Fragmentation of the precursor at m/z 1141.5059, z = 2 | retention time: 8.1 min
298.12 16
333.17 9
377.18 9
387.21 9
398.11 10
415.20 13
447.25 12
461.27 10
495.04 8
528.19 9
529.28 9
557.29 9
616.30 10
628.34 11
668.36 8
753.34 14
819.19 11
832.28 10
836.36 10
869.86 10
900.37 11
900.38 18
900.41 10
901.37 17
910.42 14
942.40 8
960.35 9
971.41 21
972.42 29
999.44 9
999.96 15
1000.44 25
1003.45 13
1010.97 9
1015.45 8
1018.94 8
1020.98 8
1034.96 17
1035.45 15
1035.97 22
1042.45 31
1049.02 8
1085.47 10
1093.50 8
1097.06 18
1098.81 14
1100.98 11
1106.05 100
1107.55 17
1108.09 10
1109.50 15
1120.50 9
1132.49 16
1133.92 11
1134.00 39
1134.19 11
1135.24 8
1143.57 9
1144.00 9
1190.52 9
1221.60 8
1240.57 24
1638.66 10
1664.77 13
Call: VNAFLTDM(ox)ANFAAM(ox)NEEYAK
Reliability: probable
Mods: oxidation on M8 and oxidation on M14 | Chemical formula: C99H148N24O34S2 | Mass error: -2.6 ppm | Bonds covered: 7 of 19 | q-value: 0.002 | Species: Chaetomium globosum | Precursor neutral mass: 2280.997 Da | Order not shown by the fragments: V1-N2, F4-N10, N15-K20
Matched peaks: b4-17 at 415.20, b6-18 at 628.34, y6 at 753.34, y7 at 900.38, y8 at 971.41, y17(2+) at 999.44, y18(2+) at 1034.96, y9 at 1042.45, b10 at 1093.50, precursor-18(2+) at 1132.49, b11 at 1240.57

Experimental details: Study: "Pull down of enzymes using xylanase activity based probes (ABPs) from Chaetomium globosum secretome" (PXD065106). Origin (species): Chaetomium globosum. Sample details: material: secretome; medium: Mandels medium with 10 g/L arabinoxylan; extract: streptavidin bead pull-down, tryptic digest. Enzymatic digestion was performed using trypsin. The mass spectrometer used for acquisition was timsTOF HT.